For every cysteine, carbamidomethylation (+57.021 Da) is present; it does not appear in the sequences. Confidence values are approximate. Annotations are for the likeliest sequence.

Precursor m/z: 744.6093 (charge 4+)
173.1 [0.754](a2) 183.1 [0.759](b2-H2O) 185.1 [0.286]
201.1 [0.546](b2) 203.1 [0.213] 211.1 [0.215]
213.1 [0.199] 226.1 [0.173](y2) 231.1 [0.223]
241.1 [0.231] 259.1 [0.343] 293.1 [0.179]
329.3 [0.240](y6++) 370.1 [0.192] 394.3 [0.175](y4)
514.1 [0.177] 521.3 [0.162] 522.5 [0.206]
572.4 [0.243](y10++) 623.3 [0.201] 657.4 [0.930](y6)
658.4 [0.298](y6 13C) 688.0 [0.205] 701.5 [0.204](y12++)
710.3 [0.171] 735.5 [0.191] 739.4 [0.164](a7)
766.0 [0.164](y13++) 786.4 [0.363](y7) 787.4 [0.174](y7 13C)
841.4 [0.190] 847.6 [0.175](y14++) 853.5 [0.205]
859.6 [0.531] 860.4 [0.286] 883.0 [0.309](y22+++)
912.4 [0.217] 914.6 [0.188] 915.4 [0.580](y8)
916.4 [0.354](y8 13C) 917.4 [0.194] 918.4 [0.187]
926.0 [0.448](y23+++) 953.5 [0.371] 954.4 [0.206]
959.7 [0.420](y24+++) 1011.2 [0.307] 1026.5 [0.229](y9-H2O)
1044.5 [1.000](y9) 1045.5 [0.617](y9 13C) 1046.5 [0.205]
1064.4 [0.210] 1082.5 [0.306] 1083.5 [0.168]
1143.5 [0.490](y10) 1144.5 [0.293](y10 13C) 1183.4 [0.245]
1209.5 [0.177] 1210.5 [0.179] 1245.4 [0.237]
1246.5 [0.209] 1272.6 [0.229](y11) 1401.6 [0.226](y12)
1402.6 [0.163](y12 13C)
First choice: VTEGTIR[+10.0083]EEQEYEEEVEEEPR[+10.0083]PAAK[+8.0142]
How sure: near certain, 99%
PTMs: a heavy SILAC label on R7, a heavy SILAC label on R21 and a heavy SILAC label on K25; Formula: C106[13C]18H195N23[15N]10O50; Calculated mass: 2974.4038 Da; Precursor mass error: +1.4 ppm; Protein: Band 4.1-like protein 2 (EPB41L2, O43491); Location: 762-786; Measured neutral mass: 2974.408 Da

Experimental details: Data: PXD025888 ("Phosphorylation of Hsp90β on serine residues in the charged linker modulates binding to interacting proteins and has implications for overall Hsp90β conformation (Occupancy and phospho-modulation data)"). Sample organism: Homo sapiens. Acquisition was done on Orbitrap Fusion. Fragment masses are of low resolution, good to about 0.5 m/z.